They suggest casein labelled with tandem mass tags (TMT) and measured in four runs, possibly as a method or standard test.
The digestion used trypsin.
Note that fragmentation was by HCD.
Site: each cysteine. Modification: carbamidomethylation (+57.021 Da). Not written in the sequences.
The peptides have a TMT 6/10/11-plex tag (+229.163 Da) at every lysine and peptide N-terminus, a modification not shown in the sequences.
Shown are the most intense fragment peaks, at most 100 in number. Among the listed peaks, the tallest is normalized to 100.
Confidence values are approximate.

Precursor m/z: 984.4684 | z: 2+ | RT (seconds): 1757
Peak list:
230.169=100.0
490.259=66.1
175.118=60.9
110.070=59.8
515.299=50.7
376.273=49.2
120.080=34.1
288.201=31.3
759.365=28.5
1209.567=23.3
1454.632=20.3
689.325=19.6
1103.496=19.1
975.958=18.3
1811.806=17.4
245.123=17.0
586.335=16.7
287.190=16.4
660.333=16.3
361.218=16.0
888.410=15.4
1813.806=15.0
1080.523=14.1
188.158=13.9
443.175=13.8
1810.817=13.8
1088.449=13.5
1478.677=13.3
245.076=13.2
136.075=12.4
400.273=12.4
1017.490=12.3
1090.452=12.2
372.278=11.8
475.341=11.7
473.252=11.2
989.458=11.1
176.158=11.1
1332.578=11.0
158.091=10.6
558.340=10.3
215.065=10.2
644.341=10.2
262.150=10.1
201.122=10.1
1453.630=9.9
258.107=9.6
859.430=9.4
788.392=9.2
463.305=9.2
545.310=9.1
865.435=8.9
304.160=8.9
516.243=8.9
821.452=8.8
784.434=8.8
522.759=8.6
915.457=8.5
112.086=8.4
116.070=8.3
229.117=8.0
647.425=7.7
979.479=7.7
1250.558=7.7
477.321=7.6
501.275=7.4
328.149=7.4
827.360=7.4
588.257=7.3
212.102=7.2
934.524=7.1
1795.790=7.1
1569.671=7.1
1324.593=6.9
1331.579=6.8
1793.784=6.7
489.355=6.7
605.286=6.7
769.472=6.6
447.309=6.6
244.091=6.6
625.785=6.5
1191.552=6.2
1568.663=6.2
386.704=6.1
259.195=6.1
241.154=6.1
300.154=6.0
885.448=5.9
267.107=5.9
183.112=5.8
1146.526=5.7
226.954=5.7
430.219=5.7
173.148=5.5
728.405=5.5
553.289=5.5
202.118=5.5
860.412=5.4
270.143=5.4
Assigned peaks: R-NH3 immonium 112.086, F immonium 120.080, y1-NH3 158.091, y1 175.118, intact tag 230.169, y2-NH3 245.123, a1 259.195, y2 262.150, b1 287.190, y3 361.218, a2 372.278, b2 400.273, y4 490.259, b3 515.299, y5-NH3 588.257, y5 605.286, b4 644.341, b5 759.365, a6 860.412, y7 865.435, b6 888.410, precursor-NH3 2+ 975.958, y8 979.479, b7 989.458, y9 1080.523, b8 1103.496, y10-H2O 1191.552, y10 1209.567, b9 1250.558, y11 1324.593, y12 1453.630, b11 1478.677, y13 1568.663, y13 iso1 1569.671
Hits:
* GLDEDETNFLDEVSR, 99%
Elemental formula: C80[13C]4H131N20[15N]O33
Share of listed intensity explained: 47%
Order not fixed by the main ion series: none